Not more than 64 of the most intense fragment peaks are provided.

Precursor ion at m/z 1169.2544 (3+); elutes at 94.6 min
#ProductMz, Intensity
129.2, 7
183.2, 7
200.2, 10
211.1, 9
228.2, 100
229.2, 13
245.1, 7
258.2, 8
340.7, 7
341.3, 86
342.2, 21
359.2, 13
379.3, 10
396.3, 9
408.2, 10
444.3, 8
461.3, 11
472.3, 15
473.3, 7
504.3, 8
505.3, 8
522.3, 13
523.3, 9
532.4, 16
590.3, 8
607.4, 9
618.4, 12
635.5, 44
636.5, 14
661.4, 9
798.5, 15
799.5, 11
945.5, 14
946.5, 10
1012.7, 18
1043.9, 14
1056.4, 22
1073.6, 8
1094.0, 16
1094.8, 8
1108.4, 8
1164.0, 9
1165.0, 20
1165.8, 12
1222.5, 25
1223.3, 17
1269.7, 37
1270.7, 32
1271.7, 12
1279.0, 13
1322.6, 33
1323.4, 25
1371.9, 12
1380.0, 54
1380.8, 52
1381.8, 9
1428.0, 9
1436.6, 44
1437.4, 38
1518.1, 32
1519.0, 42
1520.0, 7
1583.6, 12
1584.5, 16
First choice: LNLMYIDSIDLEKITETEDPVKFHEAWQK
Est. probability: 99%
PTMs: none
Calculated mass: 3504.7487 Da
Share of listed intensity explained: 57%
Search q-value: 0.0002
From protein: CTP synthase 2 (CTPS2, Q9NRF8)
Residues: 332-360
Taxon: Homo sapiens
Neutral mass: 3504.741 Da
Peak labels:
ion	m/z
y3	461.3
y4	532.4
y5	661.4
y6	798.5
y7	945.5
y8	1073.6
y10	1269.7
y17 2+	1043.9
y18 2+	1108.4
y19 2+	1165.0
y20 2+	1222.5
y21 2+	1279.0
y22 2+	1322.6
y23 2+	1380.0
y24 2+	1436.6
y25 2+	1518.1
y26 2+	1583.6
b2	228.2
b3	341.3
b4	472.3
y1-H2O	129.2
y2-NH3	258.2
b2-NH3	211.1
b5-NH3	618.4
a2	200.2
a5	607.4
y10 2+ or b5	635.5
y10 iso1	1270.7

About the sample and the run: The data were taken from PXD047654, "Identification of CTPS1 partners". organism=Homo sapiens. Digestion enzyme: trypsin. Instrument: Orbitrap Fusion, HCD. Fragment masses are of low resolution, good to about 0.5 m/z.